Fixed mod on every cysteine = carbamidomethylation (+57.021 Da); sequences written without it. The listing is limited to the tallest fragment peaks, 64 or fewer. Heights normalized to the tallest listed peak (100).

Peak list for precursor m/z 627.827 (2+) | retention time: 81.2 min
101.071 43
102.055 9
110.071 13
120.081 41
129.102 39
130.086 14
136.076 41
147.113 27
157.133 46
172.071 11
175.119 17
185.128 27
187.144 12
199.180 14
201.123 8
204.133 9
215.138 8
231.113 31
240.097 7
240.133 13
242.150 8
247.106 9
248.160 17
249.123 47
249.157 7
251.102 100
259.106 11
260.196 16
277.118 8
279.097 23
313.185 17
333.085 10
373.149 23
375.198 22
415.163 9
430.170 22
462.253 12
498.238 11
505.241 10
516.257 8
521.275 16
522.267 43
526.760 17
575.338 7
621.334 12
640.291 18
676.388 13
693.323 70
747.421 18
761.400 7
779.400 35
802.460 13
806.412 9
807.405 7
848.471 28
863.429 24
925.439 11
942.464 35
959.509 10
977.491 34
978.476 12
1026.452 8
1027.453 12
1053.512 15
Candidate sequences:
1. ALQYGTVFGNGK: 99%
Modifications: none; Share of listed intensity explained: 41%; Bonds covered: 8 of 11; From protein: Phospholipid-transporting ATPase IA (Atp8a1, P70704); Taxon: Mus musculus; Residues whose order the peaks leave open: A1-L2, G5-T6, G9-N10
What each peak is: 147.113: y1; 204.133: y2; 375.198: y4; 522.267: y5; 621.334: y6; 779.400: y8; 942.464: y9; 185.128: b2; 313.185: b3; 129.102: y1-H2O; 130.086: y1-NH3; 505.241: y5-NH3; 761.400: y8-H2O; 925.439: y9-NH3; 1053.512: y10-NH3; 526.760: y10-H2O++; 863.429: b8-NH3; 157.133: a2; 101.071: imm. Q; 120.081: imm. F; 136.076: imm. Y

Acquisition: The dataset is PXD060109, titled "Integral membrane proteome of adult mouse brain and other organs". Origin (species): Mus musculus. The sample: genotype: wild type; material: spleen; extract: integral membrane fraction (carbonate-extracted); time: adult. The digest was prepared with trypsin.